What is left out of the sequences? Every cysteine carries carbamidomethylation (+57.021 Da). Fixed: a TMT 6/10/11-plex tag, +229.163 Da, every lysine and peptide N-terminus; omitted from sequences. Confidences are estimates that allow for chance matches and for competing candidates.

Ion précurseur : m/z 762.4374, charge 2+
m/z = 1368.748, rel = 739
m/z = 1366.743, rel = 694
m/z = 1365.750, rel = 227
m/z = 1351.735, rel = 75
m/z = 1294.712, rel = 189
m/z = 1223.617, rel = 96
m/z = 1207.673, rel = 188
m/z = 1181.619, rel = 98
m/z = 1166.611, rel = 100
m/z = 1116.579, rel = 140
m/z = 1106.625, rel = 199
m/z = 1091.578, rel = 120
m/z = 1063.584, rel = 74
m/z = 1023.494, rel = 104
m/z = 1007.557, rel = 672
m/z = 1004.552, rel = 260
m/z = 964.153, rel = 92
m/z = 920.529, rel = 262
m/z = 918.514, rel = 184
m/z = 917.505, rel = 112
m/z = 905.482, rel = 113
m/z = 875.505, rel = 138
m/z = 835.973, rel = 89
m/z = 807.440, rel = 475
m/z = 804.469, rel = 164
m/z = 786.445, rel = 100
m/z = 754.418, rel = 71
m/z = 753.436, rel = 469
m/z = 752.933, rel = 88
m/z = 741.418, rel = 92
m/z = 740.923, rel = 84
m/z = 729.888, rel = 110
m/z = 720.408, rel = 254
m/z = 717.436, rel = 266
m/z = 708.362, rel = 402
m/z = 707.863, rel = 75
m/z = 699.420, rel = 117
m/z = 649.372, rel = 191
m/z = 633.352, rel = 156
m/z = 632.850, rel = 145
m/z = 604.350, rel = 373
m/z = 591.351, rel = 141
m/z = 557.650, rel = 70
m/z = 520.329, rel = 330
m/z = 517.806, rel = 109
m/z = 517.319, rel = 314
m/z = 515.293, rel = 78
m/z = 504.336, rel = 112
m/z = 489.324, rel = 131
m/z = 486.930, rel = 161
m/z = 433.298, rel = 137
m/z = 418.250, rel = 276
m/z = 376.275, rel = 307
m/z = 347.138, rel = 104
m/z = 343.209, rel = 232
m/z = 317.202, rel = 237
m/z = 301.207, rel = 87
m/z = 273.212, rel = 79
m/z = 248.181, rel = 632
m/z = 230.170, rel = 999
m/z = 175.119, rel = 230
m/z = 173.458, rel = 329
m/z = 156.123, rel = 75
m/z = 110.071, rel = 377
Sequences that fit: {"STVSLSAESGK": 0.99}
Modifications: only the fixed ones; Chemical formula: C59[13C]8H116N14[15N]2O23; Calculated mass: 1522.8608 Da; Precursor mass error: -0.4 ppm; Matched intensity: 49%; Bonds covered: 10 of 10; Observed mass: 1522.860 Da; Specificity: one end was not made by the enzyme; Order not fixed by the main ion series: none
Fragment annotation:
230.17,tag ion
317.20,b1
376.28,y1
418.25,b2
433.30,y2
489.32,a3
517.32,b3
520.33,y3
604.35,b4
649.37,y4
699.42,b5-H2O
717.44,b5
720.41,y5
753.44,precursor-H2O^2+
804.47,b6
807.44,y6
875.51,b7
920.53,y7
1004.55,b8
1007.56,y8
1063.58,a9
1091.58,b9
1106.63,y9
1207.67,y10

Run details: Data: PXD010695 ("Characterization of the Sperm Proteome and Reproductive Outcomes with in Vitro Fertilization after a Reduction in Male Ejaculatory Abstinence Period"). The sample was sourced from Homo sapiens. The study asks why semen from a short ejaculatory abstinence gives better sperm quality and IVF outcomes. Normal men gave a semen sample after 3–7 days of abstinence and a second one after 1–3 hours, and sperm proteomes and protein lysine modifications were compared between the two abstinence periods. Conditions of this sample: material: sperm from semen; clinical group: normal. Cleavage enzyme: trypsin. Instrument = Orbitrap Fusion; fragmentation = HCD.